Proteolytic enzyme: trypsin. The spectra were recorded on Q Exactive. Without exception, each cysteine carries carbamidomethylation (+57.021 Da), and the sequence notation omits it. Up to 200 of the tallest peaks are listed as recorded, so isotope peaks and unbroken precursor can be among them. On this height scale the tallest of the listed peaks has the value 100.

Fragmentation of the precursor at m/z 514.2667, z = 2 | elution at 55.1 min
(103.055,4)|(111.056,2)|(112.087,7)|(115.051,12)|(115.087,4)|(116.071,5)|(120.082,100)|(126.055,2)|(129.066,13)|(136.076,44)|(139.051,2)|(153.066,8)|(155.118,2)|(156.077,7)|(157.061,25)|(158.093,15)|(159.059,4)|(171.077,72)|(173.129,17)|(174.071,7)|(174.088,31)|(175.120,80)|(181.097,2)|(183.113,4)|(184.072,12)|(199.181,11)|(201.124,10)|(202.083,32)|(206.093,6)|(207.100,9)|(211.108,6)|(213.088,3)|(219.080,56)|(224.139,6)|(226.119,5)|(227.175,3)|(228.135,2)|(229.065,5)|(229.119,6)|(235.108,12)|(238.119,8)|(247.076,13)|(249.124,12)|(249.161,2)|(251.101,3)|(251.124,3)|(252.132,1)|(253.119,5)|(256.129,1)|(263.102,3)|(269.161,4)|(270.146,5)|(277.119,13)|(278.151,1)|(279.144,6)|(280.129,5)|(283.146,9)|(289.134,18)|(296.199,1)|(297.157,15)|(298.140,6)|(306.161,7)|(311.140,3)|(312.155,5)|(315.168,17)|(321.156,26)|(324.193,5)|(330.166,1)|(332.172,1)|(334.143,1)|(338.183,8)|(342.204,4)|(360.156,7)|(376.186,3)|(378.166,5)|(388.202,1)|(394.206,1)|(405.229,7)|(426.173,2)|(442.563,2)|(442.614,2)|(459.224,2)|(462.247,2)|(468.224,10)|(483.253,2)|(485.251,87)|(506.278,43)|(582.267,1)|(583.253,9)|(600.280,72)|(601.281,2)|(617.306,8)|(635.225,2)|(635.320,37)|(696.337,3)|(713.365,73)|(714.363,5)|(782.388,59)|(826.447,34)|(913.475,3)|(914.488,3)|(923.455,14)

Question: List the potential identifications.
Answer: NSLIDFYR 0.99

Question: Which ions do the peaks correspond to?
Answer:
immonium R-NH3	112.087
immonium F	120.082
immonium Y	136.076
y1-NH3	158.093
int. SL-CO	173.129
a2	174.088
y1	175.120
int. SL-H2O	183.113
b2-H2O	184.072
int. LI-CO	199.181
int. SL	201.124
b2	202.083
int. LI	227.175
int. ID	229.119
int. DF-CO	235.108
int. DF	263.102
int. FY-CO	283.146
b3-H2O	297.157
b3-NH3	298.140
int. FY	311.140
b3	315.168
y2-NH3	321.156
y2	338.183
int. LID	342.204
int. IDF	376.186
y3-NH3	468.224
y3	485.251
y4-H2O	582.267
y4-NH3	583.253
y4	600.280
y4 M+1	601.281
y5-NH3	696.337
y5	713.365
y5 M+1	714.363
y6	826.447
y7	913.475
Apparently also in the isolation window: DMFETVMR, 2+, precursor 514.73. Ions: b2 247.076, y2 306.161, y3 405.229, y4 506.278, y5 635.320, y6 782.388